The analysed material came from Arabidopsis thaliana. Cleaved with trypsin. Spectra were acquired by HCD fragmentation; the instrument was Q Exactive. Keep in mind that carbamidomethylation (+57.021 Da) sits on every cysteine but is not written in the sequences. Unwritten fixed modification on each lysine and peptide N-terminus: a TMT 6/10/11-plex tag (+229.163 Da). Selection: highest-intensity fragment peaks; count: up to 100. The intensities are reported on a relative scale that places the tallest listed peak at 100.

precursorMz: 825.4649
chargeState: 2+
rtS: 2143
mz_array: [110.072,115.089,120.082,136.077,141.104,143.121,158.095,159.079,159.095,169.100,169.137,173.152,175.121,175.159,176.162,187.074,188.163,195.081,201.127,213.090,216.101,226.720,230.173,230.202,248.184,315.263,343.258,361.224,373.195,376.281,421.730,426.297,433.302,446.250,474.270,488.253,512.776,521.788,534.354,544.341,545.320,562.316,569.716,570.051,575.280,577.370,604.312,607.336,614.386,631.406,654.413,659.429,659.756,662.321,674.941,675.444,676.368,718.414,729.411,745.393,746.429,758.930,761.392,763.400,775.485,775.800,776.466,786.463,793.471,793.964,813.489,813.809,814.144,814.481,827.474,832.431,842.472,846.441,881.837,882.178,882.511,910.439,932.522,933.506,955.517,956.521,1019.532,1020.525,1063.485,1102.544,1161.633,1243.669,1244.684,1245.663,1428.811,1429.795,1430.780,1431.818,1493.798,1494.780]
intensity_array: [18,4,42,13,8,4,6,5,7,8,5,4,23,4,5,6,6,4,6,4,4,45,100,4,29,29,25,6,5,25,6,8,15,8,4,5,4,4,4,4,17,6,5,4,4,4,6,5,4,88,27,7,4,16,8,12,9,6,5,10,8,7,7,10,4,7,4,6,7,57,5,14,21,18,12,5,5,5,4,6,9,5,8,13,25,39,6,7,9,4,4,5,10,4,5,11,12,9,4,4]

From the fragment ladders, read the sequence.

Precursor: m/z 825.4649; charge: 2+; neutral mass: 1648.915 Da.

y series, read from the C-terminus, beginning at water plus a proton (19.018):
y1 376.281: +357.263 = K(+229.16)
y2 433.302: +57.021 = G
y3 534.354: +101.052 = T
y4 631.406: +97.052 = P
y5 746.429: +115.023 = D
y6 932.522: +186.093 = W
From: last y ion; to: whole peptide (MH+); difference: 717.40 = a stretch of undetermined residues

From a start of one proton (1.007), the b ions read from the N-terminal end:
b1 343.258: +342.251 = L/I with the terminal +229.16
b ion 718.414: +375.156 = a stretch of undetermined residues
b ion 1019.532: +301.118 = a gap consistent with D + W

Partial sequence: L(375.156 Da)WDPTGK. Any L could be I.

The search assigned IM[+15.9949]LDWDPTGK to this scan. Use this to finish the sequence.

375.156 = M[+15.9949]LD (calculated 375.146)
Calculated mass 1648.890 Da; observed 1648.915 Da.

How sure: almost certain, 99%
Assignments: 376.281 [y1] | 433.302 [y2] | 534.354 [y3] | 631.406 [y4] | 746.429 [y5] | 932.522 [y6] | 343.258 [b1] | 718.414 [b4] | 1019.532 [b6] | 614.386 [y4-NH3] | 729.411 [y5-NH3] | 1243.669 [y9-CH4SO] | 426.297 [b2-CH4SO] | 654.413 [b4-CH4SO] | 955.517 [b6-CH4SO] | 315.263 [a1] | 793.471 [parent-CH4SO(2+)] | 159.095 [imm(W)] | 230.173 [cleaved tag] | 1020.525 [b6+i]